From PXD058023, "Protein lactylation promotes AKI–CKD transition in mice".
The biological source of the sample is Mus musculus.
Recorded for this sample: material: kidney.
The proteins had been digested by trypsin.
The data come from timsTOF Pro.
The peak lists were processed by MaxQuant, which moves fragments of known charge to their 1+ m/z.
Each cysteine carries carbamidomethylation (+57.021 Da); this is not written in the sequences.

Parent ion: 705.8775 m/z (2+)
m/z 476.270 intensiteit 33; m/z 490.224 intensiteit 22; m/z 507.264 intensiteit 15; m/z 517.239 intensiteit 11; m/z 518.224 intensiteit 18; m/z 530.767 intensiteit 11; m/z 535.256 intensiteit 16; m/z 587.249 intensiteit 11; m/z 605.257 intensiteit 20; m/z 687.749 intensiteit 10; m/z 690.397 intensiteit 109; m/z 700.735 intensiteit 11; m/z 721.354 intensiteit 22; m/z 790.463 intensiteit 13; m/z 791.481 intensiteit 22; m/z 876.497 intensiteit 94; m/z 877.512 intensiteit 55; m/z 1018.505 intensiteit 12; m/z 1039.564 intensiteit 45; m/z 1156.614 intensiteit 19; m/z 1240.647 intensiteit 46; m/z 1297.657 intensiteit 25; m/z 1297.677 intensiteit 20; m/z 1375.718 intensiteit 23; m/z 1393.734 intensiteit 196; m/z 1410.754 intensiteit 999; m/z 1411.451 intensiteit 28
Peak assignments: 476.27 y(4); 690.40 y(5); 876.50 y(7); 1039.56 y(8); 1240.65 y(10); 1297.66 y(11); 535.26 b(5); 721.35 b(7); 517.24 b(5)-18; 518.22 b(5)-17; 605.26 b(6)-17; 1018.51 b(9)-18
Best match: IGSNYSVK(hib)TVEK
Chance of being right: 90%
Modifications: hydroxyisobutyrylation on K8 | Chemical formula: C62H103N15O22 | Precursor mass error: +0.2 ppm | Share of listed intensity explained: 24% | Cleavages seen: 6 of 11 | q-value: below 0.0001 | From protein: Sulfide:quinone oxidoreductase, mitochondrial (Sqor, Q9R112) | Species: Mus musculus | Measured neutral mass: 1409.740 Da | Stretches of unproven order: S3-N4, S6-V7, T9-K12